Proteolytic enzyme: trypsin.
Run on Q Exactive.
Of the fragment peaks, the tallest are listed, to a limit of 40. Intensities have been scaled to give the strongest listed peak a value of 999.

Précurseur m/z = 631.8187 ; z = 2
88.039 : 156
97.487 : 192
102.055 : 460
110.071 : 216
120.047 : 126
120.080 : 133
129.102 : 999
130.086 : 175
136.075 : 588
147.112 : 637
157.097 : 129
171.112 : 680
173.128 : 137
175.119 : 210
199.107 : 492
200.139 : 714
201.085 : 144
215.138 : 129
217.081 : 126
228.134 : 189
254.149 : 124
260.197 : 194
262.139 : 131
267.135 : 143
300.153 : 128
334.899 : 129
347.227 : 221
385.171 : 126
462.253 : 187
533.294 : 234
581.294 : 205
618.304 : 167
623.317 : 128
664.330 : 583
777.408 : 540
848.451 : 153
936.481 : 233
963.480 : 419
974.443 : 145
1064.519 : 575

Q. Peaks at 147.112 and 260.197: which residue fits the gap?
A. Spacing 113.085 -> leucine or isoleucine (L/I), residue mass 113.084.

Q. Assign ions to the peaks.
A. 147.112 y1+ +K, 260.197 y2+ +I, 347.227 y3+ +S, 462.253 y4+ +N(+0.98), 533.294 y5+ +A, 664.330 y6+ +M, 777.408 y7+ +L, 848.451 y8+ +A, 963.480 y9+ +D, 1064.519 y10+ +T, 581.294 y11++ +P, 199.107 b2+ +TP, 300.153 b3+ +T, 129.102 y1-H2O+, 130.086 y1-NH3+, 171.112 a2+, 217.081 int(TD), 385.171 int(PTDA), 88.039 D immonium

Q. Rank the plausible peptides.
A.
1. TPTDALMAN(+0.98)SIK (confidence 99%)

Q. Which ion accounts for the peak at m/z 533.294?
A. The peak at m/z 533.294 belongs to y5+, i.e. the last 5 residues (ANSIK), charge 1+.

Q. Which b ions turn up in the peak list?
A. b2 and b3.

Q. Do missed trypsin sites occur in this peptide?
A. No missed cleavages.

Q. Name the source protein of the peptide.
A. SRP-independent targeting protein 1 (SND1, Q04007), residues 740 to 751.